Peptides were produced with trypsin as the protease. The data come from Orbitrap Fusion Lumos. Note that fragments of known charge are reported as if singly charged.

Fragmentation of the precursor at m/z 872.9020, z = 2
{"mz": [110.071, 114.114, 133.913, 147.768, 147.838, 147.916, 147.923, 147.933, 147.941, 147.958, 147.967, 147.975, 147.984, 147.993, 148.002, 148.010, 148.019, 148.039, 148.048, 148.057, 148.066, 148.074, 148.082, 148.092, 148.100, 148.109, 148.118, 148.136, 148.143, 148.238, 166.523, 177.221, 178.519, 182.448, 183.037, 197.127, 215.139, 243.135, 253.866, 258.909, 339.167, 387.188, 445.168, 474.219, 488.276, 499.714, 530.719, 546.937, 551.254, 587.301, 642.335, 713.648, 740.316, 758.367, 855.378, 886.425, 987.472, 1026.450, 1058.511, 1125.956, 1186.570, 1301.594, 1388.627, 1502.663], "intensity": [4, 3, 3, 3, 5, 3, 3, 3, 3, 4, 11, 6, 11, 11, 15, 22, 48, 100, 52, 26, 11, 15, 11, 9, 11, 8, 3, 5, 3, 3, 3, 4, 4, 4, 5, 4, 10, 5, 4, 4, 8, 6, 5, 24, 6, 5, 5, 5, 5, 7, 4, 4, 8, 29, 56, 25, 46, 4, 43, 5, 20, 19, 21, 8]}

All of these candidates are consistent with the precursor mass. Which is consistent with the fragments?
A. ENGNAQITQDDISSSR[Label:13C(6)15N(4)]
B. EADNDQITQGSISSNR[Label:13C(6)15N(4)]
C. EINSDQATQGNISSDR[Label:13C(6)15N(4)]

C.

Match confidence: 99%
Ion assignments: 215.139 -> a2, 243.135 -> b2, 339.167 -> b3-H2O, 387.188 -> y3, 445.168 -> internal NSDQ, 474.219 -> y4, 587.301 -> y5, 740.316 -> b7-H2O, 758.367 -> y7, 886.425 -> y8, 987.472 -> y9, 1026.450 -> b10-H2O, 1058.511 -> y10, 1186.570 -> y11, 1301.594 -> y12, 1388.627 -> y13, 1502.663 -> y14